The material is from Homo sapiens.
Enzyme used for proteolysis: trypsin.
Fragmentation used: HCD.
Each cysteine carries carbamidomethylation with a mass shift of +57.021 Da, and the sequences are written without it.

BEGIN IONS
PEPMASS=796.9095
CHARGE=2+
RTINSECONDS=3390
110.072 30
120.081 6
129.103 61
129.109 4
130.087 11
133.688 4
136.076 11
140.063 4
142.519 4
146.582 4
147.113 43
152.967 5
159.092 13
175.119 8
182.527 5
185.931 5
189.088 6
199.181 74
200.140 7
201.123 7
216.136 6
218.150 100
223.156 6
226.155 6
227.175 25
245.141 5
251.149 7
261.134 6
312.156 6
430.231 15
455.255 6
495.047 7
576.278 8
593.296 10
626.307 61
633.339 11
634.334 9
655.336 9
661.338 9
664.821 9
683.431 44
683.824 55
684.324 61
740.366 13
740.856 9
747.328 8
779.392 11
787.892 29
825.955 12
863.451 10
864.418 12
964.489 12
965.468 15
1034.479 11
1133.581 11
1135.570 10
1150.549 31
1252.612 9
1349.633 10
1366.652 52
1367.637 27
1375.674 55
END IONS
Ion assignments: 218.15 = y2; 199.18 = a2; 626.31 = y10²⁺; 684.32 = y11²⁺ 13C; 129.10 = y1-H2O; 683.82 = y11²⁺; 1375.67 = b11; 1366.65 = y11; 147.11 = y1; 227.18 = b2; 430.23 = y4; 740.37 = y12²⁺; 159.09 = immonium W; 964.49 = y8; 130.09 = y1-NH3; 136.08 = immonium Y; 593.30 = y5; 201.12 = y2-NH3; 200.14 = y2-H2O
Match: LLN[Deamidated]TWTNRYPDAK - 90% / LLNTWTN[Deamidated]RYPDAK - 5%
The doubt is over which residue is modified.
Modifications: deamidation on N3; Theoretical neutral mass: 1591.7995 Da; Error: +3.1 ppm; Share of listed intensity explained: 60%; Cleavages seen: 8 of 12; Organism: Homo sapiens; Neutral mass: 1591.804 Da; Order taken from the database: T4-W5, T6-R8, P10-D11